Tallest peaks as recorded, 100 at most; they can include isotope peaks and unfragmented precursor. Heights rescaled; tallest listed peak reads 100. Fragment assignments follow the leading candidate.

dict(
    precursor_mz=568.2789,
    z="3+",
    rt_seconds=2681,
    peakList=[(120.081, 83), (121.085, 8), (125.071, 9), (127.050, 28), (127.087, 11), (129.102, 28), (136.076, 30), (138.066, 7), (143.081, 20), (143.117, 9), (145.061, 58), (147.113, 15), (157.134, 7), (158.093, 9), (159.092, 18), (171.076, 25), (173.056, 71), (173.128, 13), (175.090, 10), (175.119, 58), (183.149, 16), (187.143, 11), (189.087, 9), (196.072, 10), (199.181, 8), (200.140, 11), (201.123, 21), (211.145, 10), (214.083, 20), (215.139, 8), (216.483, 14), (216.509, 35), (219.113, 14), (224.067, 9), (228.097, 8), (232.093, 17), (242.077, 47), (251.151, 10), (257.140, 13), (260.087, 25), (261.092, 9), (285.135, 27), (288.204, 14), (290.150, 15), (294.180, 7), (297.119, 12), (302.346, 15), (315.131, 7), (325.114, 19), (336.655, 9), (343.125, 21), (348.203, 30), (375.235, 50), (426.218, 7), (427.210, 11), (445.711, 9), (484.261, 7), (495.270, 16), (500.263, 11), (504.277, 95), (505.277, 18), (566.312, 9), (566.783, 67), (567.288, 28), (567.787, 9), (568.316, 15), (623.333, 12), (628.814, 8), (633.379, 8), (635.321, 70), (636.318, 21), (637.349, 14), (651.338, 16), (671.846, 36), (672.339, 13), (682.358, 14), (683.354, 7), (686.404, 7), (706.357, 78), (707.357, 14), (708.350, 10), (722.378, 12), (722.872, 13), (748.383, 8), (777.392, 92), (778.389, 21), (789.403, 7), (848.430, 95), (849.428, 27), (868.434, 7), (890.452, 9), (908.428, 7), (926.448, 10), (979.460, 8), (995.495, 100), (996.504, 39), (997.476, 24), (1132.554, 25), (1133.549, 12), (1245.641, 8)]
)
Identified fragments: 175.119 y1 +R | 288.204 y2 +L | 375.235 y3 +S | 504.277 y4 +E | 635.321 y5 +M | 706.357 y6 +A | 777.392 y7 +A | 848.430 y8 +A | 995.495 y9 +F | 1132.554 y10 +H | 1245.641 y11 +L | 671.846 y12++ +P | 722.378 y13++ +T | 173.056 b2 +DG | 260.087 b3 +S | 926.448 b9 | 997.476 b10 +A | 158.093 y1-NH3 | 242.077 b3-H2O | 343.125 b4-H2O | 908.428 b9-H2O | 979.460 b10-H2O | 145.061 a2 | 232.093 a3 | 143.081 internal AA | 171.076 internal ST-H2O | 173.128 internal SL-CO | 183.149 internal PL-CO | 189.087 internal ST | 201.123 internal SL | 211.145 internal PL | 219.113 internal FA | 251.151 internal LH | 257.140 internal HF-CO | 261.092 internal ME | 285.135 internal HF | 290.150 internal FAA | 348.203 internal PLH | 427.210 internal HFAA | 495.270 internal PLHF | 566.312 internal PLHFA | 637.349 internal PLHFAA | 120.081 immonium F | 121.085 immonium F iso1 | 505.277 y4 iso1 | 707.357 y6 iso1 | 778.389 y7 iso1 | 849.428 y8 iso1 | 996.504 y9 iso1 | 1133.549 y10 iso1
Likeliest peptide: DGSTPLHFAAAMESLR
Conf.: 0.99
PTMs: none | Chemical formula: C73H115N21O24S | Cleavages seen: 14 of 15 | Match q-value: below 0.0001 | Observed mass: 1701.815 Da | Stretches of unproven order: D1-G2

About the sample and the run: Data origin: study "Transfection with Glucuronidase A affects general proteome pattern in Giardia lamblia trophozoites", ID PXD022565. Taxonomy: Giardia duodenalis assemblage B. Experimental condition: strain: WBC6; material: trophozoites; genotype: wild type (untransfected); medium: modified TYI-S-33. The protein sample was treated with trypsin for digestion. The fragmentation method was HCD, and the measurements were made on Q Exactive HF.